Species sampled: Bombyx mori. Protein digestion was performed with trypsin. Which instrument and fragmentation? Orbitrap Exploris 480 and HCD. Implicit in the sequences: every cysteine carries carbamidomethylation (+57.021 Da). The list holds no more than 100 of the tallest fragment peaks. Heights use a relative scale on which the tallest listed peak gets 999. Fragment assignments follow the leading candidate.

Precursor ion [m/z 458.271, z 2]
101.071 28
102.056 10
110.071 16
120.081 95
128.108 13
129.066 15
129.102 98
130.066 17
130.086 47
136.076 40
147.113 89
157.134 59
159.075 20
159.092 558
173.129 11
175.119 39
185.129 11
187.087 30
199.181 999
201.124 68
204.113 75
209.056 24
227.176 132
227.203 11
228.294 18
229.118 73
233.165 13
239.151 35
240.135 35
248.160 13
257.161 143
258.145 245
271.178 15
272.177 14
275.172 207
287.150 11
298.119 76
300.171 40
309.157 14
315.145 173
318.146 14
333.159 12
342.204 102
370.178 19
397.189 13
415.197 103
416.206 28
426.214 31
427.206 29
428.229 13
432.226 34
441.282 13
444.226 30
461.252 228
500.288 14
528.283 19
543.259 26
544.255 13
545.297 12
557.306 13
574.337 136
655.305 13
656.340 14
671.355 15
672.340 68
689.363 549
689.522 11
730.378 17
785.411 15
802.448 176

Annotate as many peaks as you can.
147.113 -> y1, 275.172 -> y2, 461.252 -> y3, 574.337 -> y4, 689.363 -> y5, 802.448 -> y6, 227.176 -> b2, 342.204 -> b3, 129.102 -> y1-H2O, 130.086 -> y1-NH3, 257.161 -> y2-H2O, 258.145 -> y2-NH3, 444.226 -> y3-NH3, 557.306 -> y4-NH3, 671.355 -> y5-H2O, 672.340 -> y5-NH3, 199.181 -> a2, 201.124 -> int. ID-CO, 229.118 -> int. ID, 272.177 -> int. LW-CO, 287.150 -> int. WQ-CO, 300.171 -> int. LW, 315.145 -> int. WQ, 415.197 -> int. DLW, 428.229 -> int. LWQ, 528.283 -> int. IDLW, 543.259 -> int. DLWQ, 101.071 -> imm(Q), 159.092 -> imm(W)

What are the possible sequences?
LIDLWQK (prob. 0.99)

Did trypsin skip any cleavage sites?
There are none.

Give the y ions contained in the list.
y1, y2, y3, y4, y5 and y6.

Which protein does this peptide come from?
ZP domain-containing protein (A0A8R2R2X4), residues 302 to 308 (not unique: other genes encoding it, 9).